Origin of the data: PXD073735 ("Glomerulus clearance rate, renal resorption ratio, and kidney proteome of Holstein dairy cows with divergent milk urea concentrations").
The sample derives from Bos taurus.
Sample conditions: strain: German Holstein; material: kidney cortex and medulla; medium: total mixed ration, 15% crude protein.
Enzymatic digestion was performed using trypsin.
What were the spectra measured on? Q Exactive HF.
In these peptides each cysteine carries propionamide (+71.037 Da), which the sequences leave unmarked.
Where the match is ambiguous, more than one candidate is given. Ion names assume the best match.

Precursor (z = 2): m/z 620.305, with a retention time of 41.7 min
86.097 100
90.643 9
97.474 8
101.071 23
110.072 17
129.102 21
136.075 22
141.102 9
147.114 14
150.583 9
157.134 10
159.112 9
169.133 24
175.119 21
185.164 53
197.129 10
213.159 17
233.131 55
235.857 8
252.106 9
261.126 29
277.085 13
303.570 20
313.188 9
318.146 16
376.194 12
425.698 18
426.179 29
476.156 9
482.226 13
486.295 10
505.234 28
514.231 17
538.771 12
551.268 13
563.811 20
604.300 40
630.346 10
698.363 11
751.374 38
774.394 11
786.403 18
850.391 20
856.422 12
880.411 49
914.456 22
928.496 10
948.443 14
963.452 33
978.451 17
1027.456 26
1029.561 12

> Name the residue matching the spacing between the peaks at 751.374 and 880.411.
The distance between the peaks is 129.037, which fits the residue mass of glutamate (E), 129.043.

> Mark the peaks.
* 175.119 = y1
* 376.194 = y3
* 505.234 = y4
* 604.300 = y5
* 751.374 = y6
* 880.411 = y7
* 1027.456 = y8
* 514.231 = y8 2+
* 213.159 = b2
* 978.451 = b8
* 963.452 = y8-CH4SO
* 482.226 = y8-CH4SO 2+
* 914.456 = b8-CH4SO
* 185.164 = a2
* 86.097 = L/I immonium

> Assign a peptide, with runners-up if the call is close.
VLM[Oxidation]EFVENSR
Assignment confidence: 99%

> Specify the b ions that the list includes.
b2 and b8.

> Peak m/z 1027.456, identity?
m/z 1027.456 is identified as y8, representing the last 8 residues (MEFVENSR), charge 1+.